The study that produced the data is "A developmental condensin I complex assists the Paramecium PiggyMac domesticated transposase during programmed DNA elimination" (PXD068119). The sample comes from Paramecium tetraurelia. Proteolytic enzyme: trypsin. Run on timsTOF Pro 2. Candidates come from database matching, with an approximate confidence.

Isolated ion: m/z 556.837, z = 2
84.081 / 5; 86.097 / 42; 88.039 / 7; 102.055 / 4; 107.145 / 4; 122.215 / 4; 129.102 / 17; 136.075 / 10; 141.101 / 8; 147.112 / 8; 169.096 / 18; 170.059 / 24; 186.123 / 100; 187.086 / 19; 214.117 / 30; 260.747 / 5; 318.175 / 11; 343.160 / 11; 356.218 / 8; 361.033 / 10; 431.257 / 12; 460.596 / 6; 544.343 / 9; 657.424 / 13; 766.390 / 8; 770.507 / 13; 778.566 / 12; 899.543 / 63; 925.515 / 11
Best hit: NVELLLLGNK
How sure: firm, 99%
Other candidates: none found
Modified residues: none | Molecular formula: C50H89N13O15 | Calculated mass: 1111.6601 Da | Explained intensity: 70% | Cleavages seen: 7 of 9 | Precursor neutral mass: 1111.659 Da | Order not shown by the fragments: N1-V2, G8-N9
Assignments: immonium K-NH3 = 84.081; immonium L/I = 86.097; immonium E = 102.055; y1-H2O = 129.102; y1 = 147.112; a2 = 186.123; b2 = 214.117; y3 = 318.175; b3 = 343.160; internal ELL = 356.218; y4 = 431.257; y5 = 544.343; y6 = 657.424; y7 = 770.507; y8 = 899.543